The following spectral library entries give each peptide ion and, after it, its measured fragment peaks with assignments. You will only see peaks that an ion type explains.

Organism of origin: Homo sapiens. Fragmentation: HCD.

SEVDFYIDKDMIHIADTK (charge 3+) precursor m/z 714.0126
110.072,204 immonium H
120.081,250 immonium F
129.103,343 y1-18
136.076,519 immonium Y
147.113,203 y1
189.088,623 a2
217.083,1000 b2
230.151,124 y2-18
248.161,918 y2
431.179,120 b4
434.225,182 y4
437.213,161 int(HIAD)
547.311,156 y5
643.825,96 y11(2+)
666.360,227 y6-18
684.369,279 y6
700.369,96 y12(2+)
781.903,324 y13(2+)
797.370,131 b13(2+)
855.437,302 y14(2+)
912.947,384 y15(2+)
946.950,266 b16(2+)
962.483,327 y16(2+)
1043.522,177 y9
1171.623,126 y10
1286.646,125 y11
1287.656,142 y11 M+1
Probability correct: 99%

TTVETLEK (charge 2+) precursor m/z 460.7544
129.104,136 y1-18
130.088,584 y1-17
147.115,139 y1
173.131,178 int(TV-28)
175.110,489 a2
183.115,34 int(TV-18)
185.095,178 b2-18
187.147,38 int(TL-28)
201.126,108 int(TV)
203.106,299 b2
215.142,60 int(TL)
229.122,85 int(VE)
243.137,38 int(LE)
258.149,150 y2-18
276.159,165 y2
284.164,79 b3-18
312.158,67 int(TVE-18)
326.175,38 int(ETL-18)
330.171,112 int(TVE)
344.187,62 int(ETL)
389.245,86 y3
413.207,12 b4-18
443.255,28 int(VETL)
473.231,32 int(ETLE)
490.294,271 y4
601.329,122 y5-18
619.339,464 y5
700.399,27 y6-18
718.408,1000 y6
801.448,29 y7-18
819.458,211 y7
Probability correct: 99%

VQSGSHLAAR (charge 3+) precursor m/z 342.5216
72.081,1000 immonium V
84.045,73 immonium Q-17
86.097,159 immonium L/I
101.071,36 immonium Q
110.072,251 immonium H
117.066,35 int(SG-28)
145.061,43 int(SG)
158.092,29 y1-17
175.119,162 y1
197.103,26 int(SH-28)
211.107,58 b2-17
223.155,24 int(HL-28)
225.098,48 int(SH)
228.133,62 b2
246.156,54 y2
251.150,26 int(HL)
284.172,193 y5(2+)
317.192,249 y3
327.688,51 y6(2+)
347.194,14 y7-18(2+)
356.198,70 y7(2+)
390.708,38 b8(2+)
399.714,221 y8(2+)
430.277,274 y4
454.738,120 y9-18(2+)
455.232,268 y9-17(2+)
567.338,80 y5
654.369,13 y6
711.389,34 y7
Probability correct: 99%